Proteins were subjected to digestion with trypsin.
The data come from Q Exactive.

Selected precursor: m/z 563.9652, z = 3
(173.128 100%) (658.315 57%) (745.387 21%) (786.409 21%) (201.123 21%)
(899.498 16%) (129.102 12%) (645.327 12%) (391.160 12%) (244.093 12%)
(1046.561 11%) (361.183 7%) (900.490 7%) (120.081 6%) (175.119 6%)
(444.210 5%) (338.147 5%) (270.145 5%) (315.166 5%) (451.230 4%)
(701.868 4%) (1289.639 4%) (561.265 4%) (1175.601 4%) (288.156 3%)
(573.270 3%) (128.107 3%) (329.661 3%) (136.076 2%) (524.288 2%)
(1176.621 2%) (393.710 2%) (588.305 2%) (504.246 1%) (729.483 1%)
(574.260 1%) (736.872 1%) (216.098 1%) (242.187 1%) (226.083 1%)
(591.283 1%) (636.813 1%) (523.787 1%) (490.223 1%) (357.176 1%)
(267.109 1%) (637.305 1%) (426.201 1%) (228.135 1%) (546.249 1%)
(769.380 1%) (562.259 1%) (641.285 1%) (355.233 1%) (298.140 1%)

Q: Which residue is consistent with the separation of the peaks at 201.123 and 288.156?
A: Subtraction gives 87.033, which matches the residue mass of serine (S) (87.032).

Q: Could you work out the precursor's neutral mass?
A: First m/z − 1.00728, then × 3: 1688.874 Da.

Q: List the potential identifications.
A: SLSINEFLKPAEGER
Est. probability: 0.99

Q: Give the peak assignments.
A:
y1+ +R	175.119
y3+ +GE	361.183
y4+ +E	490.223
y5+ +A	561.265
y6+ +P	658.315
y6++	329.661
y7+ +K	786.409
y7++	393.710
y8+ +L	899.498
y9+ +F	1046.561
y9++	523.787
y10+ +E	1175.601
y10++	588.305
y11+ +N	1289.639
y11++	645.327
y12++ +I	701.868
y13++ +S	745.387
b2+ +SL	201.123
b3+ +S	288.156
y6-NH3+	641.285
y7-NH3+	769.380
y11-NH3++	636.813
y13-NH3++	736.872
b3-H2O+	270.145
a2+	173.128
int(NE-CO)	216.098
int(NE-H2O)	226.083
int(IN)	228.135
int(LK)	242.187
int(NE)	244.093
int(PAE)	298.140
int(SIN)	315.166
int(INE)	357.176
int(NEF)	391.160
int(SINE)	444.210
int(INEF)	504.246
imm. F	120.081

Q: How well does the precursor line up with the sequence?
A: Referenced to the computed m/z of 563.9651, the error is +0.2 ppm.

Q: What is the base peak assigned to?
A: The signal at m/z 173.128 corresponds to a2+, namely the first 2 residues (SL), charge 1+, minus CO.

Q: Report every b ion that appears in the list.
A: b2 and b3.

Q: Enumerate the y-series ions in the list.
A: y1, y3, y4, y5, y6, y7, y8, y9, y10, y11, y12 and y13.